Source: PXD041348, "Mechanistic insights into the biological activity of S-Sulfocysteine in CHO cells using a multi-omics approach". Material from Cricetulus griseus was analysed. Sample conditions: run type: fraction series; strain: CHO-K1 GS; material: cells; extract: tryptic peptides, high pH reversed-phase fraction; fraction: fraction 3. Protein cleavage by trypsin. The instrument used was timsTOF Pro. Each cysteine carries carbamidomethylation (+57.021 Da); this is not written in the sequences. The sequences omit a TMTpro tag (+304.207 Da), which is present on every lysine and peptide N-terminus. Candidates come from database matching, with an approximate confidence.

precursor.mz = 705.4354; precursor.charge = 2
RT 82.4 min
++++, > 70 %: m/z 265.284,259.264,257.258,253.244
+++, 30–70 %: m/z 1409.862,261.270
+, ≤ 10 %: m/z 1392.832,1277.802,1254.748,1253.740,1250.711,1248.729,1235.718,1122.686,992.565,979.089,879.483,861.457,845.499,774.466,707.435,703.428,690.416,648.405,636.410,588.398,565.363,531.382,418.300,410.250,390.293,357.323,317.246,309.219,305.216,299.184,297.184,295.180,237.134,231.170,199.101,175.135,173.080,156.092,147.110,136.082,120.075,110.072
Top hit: LIGDAAKN 90%
Calculated monoisotopic mass: 1408.8535 Da
Intensity explained: 18%
Bonds covered: 7 of 7
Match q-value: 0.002
Order not fixed by the main ion series: none
Fragment ions:
intact tag 305.216
b1 418.300
b2 531.382
y2 565.363
b3 588.398
y4-17 690.416
b4 703.428
y4 707.435
b5 774.466
b6 845.499
y6 879.483
y7 992.565
b7 1277.802
parent 1409.862